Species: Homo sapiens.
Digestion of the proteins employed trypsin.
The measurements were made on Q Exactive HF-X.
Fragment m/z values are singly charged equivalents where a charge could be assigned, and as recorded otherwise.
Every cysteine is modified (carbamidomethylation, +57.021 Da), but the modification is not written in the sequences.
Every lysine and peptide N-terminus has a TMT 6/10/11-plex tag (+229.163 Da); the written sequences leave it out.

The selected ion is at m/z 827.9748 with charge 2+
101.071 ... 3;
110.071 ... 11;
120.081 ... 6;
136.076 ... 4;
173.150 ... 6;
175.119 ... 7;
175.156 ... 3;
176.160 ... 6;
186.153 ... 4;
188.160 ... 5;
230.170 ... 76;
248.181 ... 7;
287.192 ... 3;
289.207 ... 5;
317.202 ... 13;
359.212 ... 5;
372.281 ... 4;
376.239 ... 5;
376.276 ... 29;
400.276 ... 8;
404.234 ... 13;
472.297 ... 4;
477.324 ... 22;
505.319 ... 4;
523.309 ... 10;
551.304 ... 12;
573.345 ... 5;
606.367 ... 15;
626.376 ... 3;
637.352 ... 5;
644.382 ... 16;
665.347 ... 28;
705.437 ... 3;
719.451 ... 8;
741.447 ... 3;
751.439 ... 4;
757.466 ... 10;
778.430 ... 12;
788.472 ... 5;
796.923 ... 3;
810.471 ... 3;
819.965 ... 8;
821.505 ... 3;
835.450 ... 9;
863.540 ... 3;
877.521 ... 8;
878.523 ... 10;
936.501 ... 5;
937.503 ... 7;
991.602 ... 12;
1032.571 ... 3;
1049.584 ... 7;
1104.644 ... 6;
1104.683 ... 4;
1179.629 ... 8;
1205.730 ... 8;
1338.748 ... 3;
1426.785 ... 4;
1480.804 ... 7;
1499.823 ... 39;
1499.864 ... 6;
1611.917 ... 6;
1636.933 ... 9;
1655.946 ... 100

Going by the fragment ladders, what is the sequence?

Neutral precursor mass: 1653.935 Da, from m/z 827.9748 at charge 2+.

y-ion series, C-terminus onward, starting at 19.018 (water plus a proton):
y1 376.276: +357.258 = K(+229.16)
y2 477.324: +101.048 = T
y3 606.367: +129.043 = E
y4 719.451: +113.084 = L/I
y6 877.521: +158.070 = possibly A + S, or G + T (order not shown)
y8 1104.644: +227.123 = possibly A + R, or L/I + N, or Q + V (order not shown)
y10 1338.748: +234.104 = possibly A + Y, or F + S, or H + P (order not shown)
From the last y ion to the whole peptide (MH+): 316.19 = S with the terminal +229.16

From a start of one proton (1.007), the b ions read from the N-terminal end:
b1 317.202: +316.195 = S with the terminal +229.16
b2 404.234: +87.032 = S
b3 551.304: +147.070 = F
b4 665.347: +114.043 = N
b5 778.430: +113.083 = L/I
b6 835.450: +57.020 = G
b7 936.501: +101.051 = T
b8 1049.584: +113.083 = L/I
Between the last b ion and the whole peptide (MH+ - H2O): 587.35 = a gap of unknown composition

SSFNLGTIETK matches; calculated mass 1653.934 Da. The mass differences alone cannot distinguish L from I.

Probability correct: 0.99
Ions assigned: immonium F at 120.081, intact tag at 230.170, a1 at 289.207, b1 at 317.202, a2 at 376.239, y1 at 376.276, b2 at 404.234, y2 at 477.324, a3 at 523.309, b3 at 551.304, y3 at 606.367, a4 at 637.352, b4 at 665.347, y4 at 719.451, b5 at 778.430, b6 at 835.450, y6 at 877.521, b7 at 936.501, b8 at 1049.584, y8 at 1104.644, y10 at 1338.748